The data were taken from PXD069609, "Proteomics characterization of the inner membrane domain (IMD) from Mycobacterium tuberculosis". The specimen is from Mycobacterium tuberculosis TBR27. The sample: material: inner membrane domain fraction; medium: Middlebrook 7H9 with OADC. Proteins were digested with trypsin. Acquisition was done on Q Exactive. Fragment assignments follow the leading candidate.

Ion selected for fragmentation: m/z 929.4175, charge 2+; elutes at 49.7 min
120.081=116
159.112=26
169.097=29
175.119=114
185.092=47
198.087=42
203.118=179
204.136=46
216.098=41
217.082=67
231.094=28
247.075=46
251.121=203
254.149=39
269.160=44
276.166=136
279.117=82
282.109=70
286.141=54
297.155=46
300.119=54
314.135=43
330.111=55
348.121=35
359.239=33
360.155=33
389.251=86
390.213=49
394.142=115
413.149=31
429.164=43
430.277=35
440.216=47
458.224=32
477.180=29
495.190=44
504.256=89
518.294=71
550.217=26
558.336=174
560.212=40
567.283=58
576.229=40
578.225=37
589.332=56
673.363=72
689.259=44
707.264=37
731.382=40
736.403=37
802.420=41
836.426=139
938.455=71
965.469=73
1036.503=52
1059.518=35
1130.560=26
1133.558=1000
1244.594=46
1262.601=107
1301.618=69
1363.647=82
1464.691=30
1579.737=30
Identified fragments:
y(1): 175.119
y(3): 359.239
y(4): 430.277
y(5): 558.336
y(6): 673.363
y(7): 836.426
y(8): 965.469
y(9): 1036.503
y(10): 1133.558
y(10)^2: 567.283
y(11): 1262.601
y(12): 1363.647
y(13): 1464.691
y(14): 1579.737
b(2): 279.117
b(3): 394.142
b(4): 495.190
y(11)-H2O: 1244.594
b(4)-H2O: 477.180
b(5)-H2O: 578.225
b(6)-H2O: 707.264
a(2): 251.121
int(PA): 169.097
int(DT): 217.082
int(TE): 231.094
int(MD): 247.075
int(MDT-H2O): 330.111
int(MDT): 348.121
int(PAEYD): 576.229
immonium F: 120.081
Leading candidate: FMDTTEPAEYDQAALR
Conf.: very high
Could also be: none
PTMs: none | Monoisotopic mass: 1856.8251 Da | Error: -2.5 ppm | Intensity explained: 62% | Bonds covered: 13 of 15 | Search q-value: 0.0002 | Measured neutral mass: 1856.820 Da | Stretches of unproven order: F1-M2, A14-L15
Likely also present: ATVGEVGNAEQANINWGK [z=2] - y(2) 204.136, y(3) 390.213, b(5) 458.224, y(4) 504.256, y(6) 731.382, y(7) 802.420, y(9) 1059.518, y(10) 1130.560, y(12) 1301.618